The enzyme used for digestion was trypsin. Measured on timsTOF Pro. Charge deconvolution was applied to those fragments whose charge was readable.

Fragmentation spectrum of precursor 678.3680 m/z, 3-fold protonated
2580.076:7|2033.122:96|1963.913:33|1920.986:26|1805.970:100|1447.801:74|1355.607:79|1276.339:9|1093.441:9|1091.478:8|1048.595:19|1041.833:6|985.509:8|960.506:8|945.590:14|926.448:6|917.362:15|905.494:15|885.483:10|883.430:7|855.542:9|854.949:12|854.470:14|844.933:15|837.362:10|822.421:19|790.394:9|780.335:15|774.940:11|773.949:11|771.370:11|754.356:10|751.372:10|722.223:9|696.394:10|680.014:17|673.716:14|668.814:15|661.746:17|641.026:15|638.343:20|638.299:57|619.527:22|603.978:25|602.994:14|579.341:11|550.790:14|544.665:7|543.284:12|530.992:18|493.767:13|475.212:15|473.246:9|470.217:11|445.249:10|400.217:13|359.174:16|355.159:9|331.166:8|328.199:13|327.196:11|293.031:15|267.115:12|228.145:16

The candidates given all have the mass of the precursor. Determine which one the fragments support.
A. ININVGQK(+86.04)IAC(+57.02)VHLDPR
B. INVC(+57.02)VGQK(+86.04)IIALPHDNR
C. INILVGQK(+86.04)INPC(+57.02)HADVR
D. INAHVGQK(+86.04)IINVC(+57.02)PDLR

Best fit: B

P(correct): 0.90
Labelled peaks: 327.20 b3; 359.17 int VC(+57.02)V; 400.22 int GQK(+86.04); 638.30 y5; 751.37 y6; 754.36 b7-NH3; 771.37 b7; 773.95 y13 2+; 822.42 y7; 844.93 y14-H2O 2+; 960.51 y16 2+; 985.51 b8; 1048.60 y9; 1447.80 y12; 1805.97 y15